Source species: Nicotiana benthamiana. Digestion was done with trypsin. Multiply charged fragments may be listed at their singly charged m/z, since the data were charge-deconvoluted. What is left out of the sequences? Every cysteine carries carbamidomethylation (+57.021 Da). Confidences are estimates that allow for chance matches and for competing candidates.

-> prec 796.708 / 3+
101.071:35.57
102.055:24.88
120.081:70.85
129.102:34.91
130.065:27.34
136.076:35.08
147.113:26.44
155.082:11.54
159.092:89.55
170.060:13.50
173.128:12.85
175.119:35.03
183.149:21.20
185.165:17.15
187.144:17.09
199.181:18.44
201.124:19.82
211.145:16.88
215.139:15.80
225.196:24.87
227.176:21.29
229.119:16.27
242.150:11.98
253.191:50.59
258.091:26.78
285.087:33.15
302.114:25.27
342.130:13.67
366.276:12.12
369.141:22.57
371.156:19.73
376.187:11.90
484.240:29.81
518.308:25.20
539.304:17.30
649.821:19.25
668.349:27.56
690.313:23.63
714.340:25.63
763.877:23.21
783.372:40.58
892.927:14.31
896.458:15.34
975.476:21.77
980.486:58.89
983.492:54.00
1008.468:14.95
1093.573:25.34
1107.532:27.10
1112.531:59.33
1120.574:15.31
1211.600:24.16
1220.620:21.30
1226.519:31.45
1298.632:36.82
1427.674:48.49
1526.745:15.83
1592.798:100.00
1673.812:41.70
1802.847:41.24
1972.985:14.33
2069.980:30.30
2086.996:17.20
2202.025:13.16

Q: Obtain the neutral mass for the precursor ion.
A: Evaluating 3 × (m/z − 1.00728) gives 2387.102 Da.

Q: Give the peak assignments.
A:
y1 +R 175.119
y4 +HNL 539.304
y5 +E 668.349
y6 +D 783.372
y7 +L 896.458
y8 +S 983.492
y9 +E 1112.531
y10 +V 1211.600
y11 +S 1298.632
y11^2 649.821
y12 +E 1427.674
y12^2 714.340
y13 +V 1526.745
y13^2 763.877
y14 +F 1673.812
y15 +E 1802.847
y18 +QGV 2086.996
y19 +D 2202.025
b2 +WD 302.114
y15-18^2 892.927
y18-17 2069.980
int(SL-28) 173.128
int(SL) 201.124
int(VE) 229.119
int(VEF) 376.187
imm Q 101.071
imm E 102.055
imm F 120.081
imm W 159.092

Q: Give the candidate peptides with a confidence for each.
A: WDQGVEFVESVESLDEHNLR (confident)